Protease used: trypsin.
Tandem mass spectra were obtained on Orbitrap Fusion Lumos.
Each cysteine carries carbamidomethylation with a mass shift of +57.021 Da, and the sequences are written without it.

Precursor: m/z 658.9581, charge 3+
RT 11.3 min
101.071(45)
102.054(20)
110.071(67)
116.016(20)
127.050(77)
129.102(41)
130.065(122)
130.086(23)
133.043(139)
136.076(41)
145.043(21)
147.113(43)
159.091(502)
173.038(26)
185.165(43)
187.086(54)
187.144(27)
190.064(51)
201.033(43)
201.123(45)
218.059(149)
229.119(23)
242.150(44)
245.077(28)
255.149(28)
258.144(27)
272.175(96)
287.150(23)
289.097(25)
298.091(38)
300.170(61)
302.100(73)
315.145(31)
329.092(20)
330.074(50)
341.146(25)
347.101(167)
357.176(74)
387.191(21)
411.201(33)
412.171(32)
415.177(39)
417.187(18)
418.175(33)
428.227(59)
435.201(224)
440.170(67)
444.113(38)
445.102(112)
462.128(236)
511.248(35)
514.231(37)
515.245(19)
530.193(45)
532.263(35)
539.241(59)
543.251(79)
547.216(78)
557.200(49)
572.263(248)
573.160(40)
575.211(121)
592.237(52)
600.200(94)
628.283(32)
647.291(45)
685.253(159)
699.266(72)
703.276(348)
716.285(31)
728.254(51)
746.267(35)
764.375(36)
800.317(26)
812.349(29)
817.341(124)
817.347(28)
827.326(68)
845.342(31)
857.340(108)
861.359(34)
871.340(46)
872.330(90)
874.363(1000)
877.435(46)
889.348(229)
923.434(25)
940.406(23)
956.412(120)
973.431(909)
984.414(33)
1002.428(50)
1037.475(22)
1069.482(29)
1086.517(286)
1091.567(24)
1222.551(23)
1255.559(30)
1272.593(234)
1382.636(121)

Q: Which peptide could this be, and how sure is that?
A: CGEDLQWLVGNMHCQK (0.99)

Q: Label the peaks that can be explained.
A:
- 101.071: Q immonium
- 102.054: E immonium
- 110.071: H immonium
- 129.102: y_1-H2O
- 130.086: y_1-NH3
- 133.043: a_1
- 147.113: y_1
- 159.091: W immonium
- 190.064: a_2
- 201.123: internal DL-CO
- 218.059: b_2
- 229.119: internal DL
- 242.150: internal LQ
- 245.077: internal ED
- 258.144: y_2-NH3
- 272.175: internal WL-CO
- 287.150: internal QW-CO
- 289.097: internal CQ
- 300.170: internal WL
- 302.100: internal GED
- 315.145: internal QW
- 329.092: b_3-H2O
- 347.101: b_3
- 357.176: internal DLQ
- 417.187: y_3-H2O
- 418.175: y_3-NH3
- 428.227: internal LQW
- 435.201: y_3
- 440.170: internal GNMH
- 444.113: b_4-H2O
- 462.128: b_4
- 547.216: a_5
- 557.200: b_5-H2O
- 572.263: y_4
- 575.211: b_5
- 628.283: y_10-NH3^2+
- 685.253: b_6-H2O
- 703.276: b_6
- 800.317: y_6-NH3
- 817.347: y_6
- 857.340: y_7-NH3
- 861.359: a_7
- 871.340: b_7-H2O
- 872.330: b_7-NH3
- 874.363: y_7
- 889.348: b_7
- 956.412: y_8-NH3
- 973.431: y_8
- 984.414: b_8-H2O
- 1002.428: b_8
- 1069.482: y_9-NH3
- 1086.517: y_9